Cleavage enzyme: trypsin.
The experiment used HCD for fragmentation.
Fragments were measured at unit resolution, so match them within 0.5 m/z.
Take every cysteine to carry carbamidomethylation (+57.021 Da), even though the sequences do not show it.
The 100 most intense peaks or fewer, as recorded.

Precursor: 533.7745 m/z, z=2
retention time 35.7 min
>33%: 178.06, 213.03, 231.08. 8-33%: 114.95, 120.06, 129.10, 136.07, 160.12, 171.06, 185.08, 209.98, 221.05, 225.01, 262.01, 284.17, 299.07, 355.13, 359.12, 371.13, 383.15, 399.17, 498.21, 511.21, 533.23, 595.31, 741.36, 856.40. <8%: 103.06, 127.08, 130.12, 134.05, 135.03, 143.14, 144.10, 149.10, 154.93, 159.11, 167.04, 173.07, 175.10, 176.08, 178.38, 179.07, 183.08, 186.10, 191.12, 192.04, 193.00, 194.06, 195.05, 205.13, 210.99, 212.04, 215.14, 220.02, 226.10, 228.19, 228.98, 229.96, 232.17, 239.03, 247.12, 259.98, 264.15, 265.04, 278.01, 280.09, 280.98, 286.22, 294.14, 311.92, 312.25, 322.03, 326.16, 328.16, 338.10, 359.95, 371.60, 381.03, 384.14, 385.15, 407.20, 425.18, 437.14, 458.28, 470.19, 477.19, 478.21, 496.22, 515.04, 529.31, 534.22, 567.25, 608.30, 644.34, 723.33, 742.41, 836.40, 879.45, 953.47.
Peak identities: 134.05 (y1), 183.08 (a2), 213.03 (y2-H2O), 231.08 (y2), 326.16 (b3), 359.12 (y3), 359.95 (y3 isotope), 371.13 (y7++), 458.28 (y4), 511.21 (y5-H2O), 529.31 (y5), 644.34 (y6), 723.33 (y7-H2O), 741.36 (y7), 742.41 (y7 isotope), 836.40 (b8), 856.40 (y8), 953.47 (y9)
Sequence: IPDPDAVKPD
Confidence: very high, 99%
Modifications: none
Calculated monoisotopic mass: 1065.5342 Da
Mass error: +0.2 ppm
Explained intensity: 25%
Bond coverage: 9 of 9
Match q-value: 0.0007
Precursor neutral mass: 1065.534 Da
Specificity: one end was not made by the enzyme